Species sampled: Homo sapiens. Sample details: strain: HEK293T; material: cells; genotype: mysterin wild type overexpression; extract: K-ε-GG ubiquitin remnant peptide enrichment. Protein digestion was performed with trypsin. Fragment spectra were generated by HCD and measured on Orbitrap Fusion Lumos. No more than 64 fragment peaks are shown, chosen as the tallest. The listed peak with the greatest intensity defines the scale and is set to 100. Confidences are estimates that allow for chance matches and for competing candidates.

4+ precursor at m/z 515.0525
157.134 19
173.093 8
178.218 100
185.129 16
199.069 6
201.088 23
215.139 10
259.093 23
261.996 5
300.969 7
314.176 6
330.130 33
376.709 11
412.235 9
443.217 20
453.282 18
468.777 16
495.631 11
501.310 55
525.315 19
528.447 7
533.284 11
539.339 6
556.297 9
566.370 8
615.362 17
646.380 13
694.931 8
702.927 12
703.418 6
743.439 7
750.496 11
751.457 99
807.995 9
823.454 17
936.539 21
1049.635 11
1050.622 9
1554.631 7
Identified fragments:
y5	501.310
y6 +N	615.362
y7^2 +H	376.709
y8 +A	823.454
y8^2	412.235
y9 +L	936.539
y9^2	468.777
y10 +I	1049.635
y10^2	525.315
y11^2 +K[+114.0429]	646.380
y12^2 +L	702.927
y13^2 +P	751.457
y14^2 +I	807.995
b2 +LA	185.129
b3 +E	314.176
b4 +E	443.217
b5 +I	556.297
a2	157.134
int AE-CO	173.093
int AE	201.088
int EE	259.093
int AEE	330.130
int PLK[+114.0429]	453.282
int IPLK[+114.0429]	566.370
Best candidate: LAEEIPLK[+114.0429]ILAHNGLVGR [99%]
Mods: a diglycine remnant of ubiquitin on K8 | Calculated monoisotopic mass: 2056.1793 Da | Precursor mass error: +0.8 ppm | Matched intensity: 70% | Backbone bonds with an ion: 12 of 17 | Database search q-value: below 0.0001 | From protein: Insulin-like growth factor 2 mRNA-binding protein 2 (IGF2BP2, Q9Y6M1) | Position in protein: 271-288 | Taxon: Homo sapiens | Order not shown by the fragments: L1-A2, G14-R18